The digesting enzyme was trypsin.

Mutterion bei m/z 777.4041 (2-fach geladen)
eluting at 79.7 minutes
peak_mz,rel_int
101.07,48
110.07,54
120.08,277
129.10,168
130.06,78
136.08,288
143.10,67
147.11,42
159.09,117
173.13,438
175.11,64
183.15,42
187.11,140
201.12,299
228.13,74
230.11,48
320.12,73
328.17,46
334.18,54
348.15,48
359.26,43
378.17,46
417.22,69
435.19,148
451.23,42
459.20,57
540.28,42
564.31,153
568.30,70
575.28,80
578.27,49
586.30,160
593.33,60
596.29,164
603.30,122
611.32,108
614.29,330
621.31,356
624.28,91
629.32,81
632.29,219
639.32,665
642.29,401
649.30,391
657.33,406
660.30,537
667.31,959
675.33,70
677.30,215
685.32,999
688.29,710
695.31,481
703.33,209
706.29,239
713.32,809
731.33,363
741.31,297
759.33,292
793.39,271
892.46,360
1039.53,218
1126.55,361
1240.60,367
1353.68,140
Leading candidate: SILNSFVNDIFER
Estimated confidence: 99%
Modified residues: none
Formula: C70H108N18O22
Precursor mass error: +3.3 ppm
Share of listed intensity explained: 20%
Backbone bonds with an ion: 8 of 12
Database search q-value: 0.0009
Precursor neutral mass: 1552.794 Da
Residues whose order the peaks leave open: S1-I2, N8-D9, F11-R13
Fragment matches: imm(F) (120.08); a2 (173.13); b2 (201.12); y3 (451.23); y4 (564.31); y6 (793.39); y7 (892.46); y8 (1039.53); y9 (1126.55); y10 (1240.60); y11 (1353.68)